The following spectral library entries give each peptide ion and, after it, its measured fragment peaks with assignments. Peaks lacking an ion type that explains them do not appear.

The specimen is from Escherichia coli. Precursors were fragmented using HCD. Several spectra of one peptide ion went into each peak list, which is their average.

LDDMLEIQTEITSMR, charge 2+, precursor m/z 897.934
1. x=175.119 y=18 [y1+]
2. x=201.124 y=8 [a2+]
3. x=215.139 y=8 [int(IT)]
4. x=217.137 y=10 [int(ML-CO)]
5. x=219.080 y=8 [int(SM)]
6. x=229.118 y=15 [b2+]
7. x=242.150 y=5 [int(IQ)]
8. x=245.132 y=10 [int(ML)]
9. x=247.075 y=16 [int(DM)]
10. x=344.145 y=100 [b3+]
11. x=360.159 y=10 [int(DML)]
12. x=362.102 y=26 [int(DDM)]
13. x=374.174 y=7 [int(MLE)]
14. x=393.192 y=13 [y3+]
15. x=447.191 y=10 [a4+]
16. x=475.186 y=28 [b4+]
17. x=489.202 y=7 [int(DMLE)]
18. x=494.239 y=23 [y4+]
19. x=560.276 y=7 [a5+]
20. x=588.270 y=8 [b5+]
21. x=607.323 y=19 [y5+]
22. x=717.313 y=15 [b6+]
23. x=736.366 y=17 [y6+]
24. x=837.414 y=46 [y7+]
25. x=947.462 y=13 [y8-H2O+]
26. x=948.452 y=13 [y8-NH3+]
27. x=965.473 y=80 [y8+]
28. x=1078.557 y=79 [y9+]
29. x=1189.589 y=10 [y10-H2O+]
30. x=1207.600 y=85 [y10+]
31. x=1320.684 y=33 [y11+]
How sure: 99%

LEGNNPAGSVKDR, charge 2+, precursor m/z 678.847
1. x=102.055 y=6 [imm. E]
2. x=172.072 y=4 [int(GN)]
3. x=175.119 y=29 [y1+]
4. x=215.139 y=23 [a2+]
5. x=243.134 y=22 [b2+]
6. x=286.115 y=6 [int(GNN)]
7. x=290.145 y=10 [y2+]
8. x=300.156 y=5 [b3+]
9. x=414.198 y=6 [b4+]
10. x=415.230 y=16 [y8++]
11. x=418.241 y=6 [y3+]
12. x=472.251 y=8 [y9++]
13. x=511.215 y=9 [b5-NH3+]
14. x=517.309 y=4 [y4+]
15. x=520.759 y=4 [y10-NH3++]
16. x=528.242 y=9 [b5+]
17. x=549.270 y=6 [y11-NH3++]
18. x=557.783 y=28 [y11++]
19. x=604.341 y=6 [y5+]
20. x=613.300 y=5 [y12-H2O++]
21. x=613.795 y=6 [y12-NH3++]
22. x=622.305 y=13 [y12++]
23. x=661.362 y=26 [y6+]
24. x=669.848 y=20 [p-H2O++]
25. x=670.339 y=34 [p-NH3++]
26. x=732.399 y=13 [y7+]
27. x=829.452 y=100 [y8+]
28. x=943.495 y=16 [y9+]
29. x=1097.530 y=7 [y11-NH3+]
30. x=1114.559 y=19 [y11+]
How sure: 99%

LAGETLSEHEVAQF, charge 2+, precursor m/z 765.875
1. x=110.072 y=20 [imm. H]
2. x=120.081 y=54 [imm. F]
3. x=157.133 y=100 [a2+]
4. x=166.086 y=39 [y1+]
5. x=185.128 y=85 [b2+]
6. x=187.071 y=25 [int(GE)]
7. x=200.103 y=57 [int(AQ)]
8. x=242.150 y=41 [b3+]
9. x=258.108 y=17 [int(AGE)]
10. x=276.134 y=64 [y2-H2O+]
11. x=277.118 y=56 [y2-NH3+]
12. x=288.119 y=16 [int(GET)]
13. x=294.144 y=22 [y2+]
14. x=343.197 y=17 [a4+]
15. x=371.192 y=16 [b4+]
16. x=454.230 y=14 [b5-H2O+]
17. x=483.183 y=19 [int(SEHE)]
18. x=1067.499 y=31 [b10+]
19. x=1166.569 y=32 [b11+]
20. x=1237.601 y=35 [b12+]
21. x=1346.620 y=15 [y12+]
How sure: 99%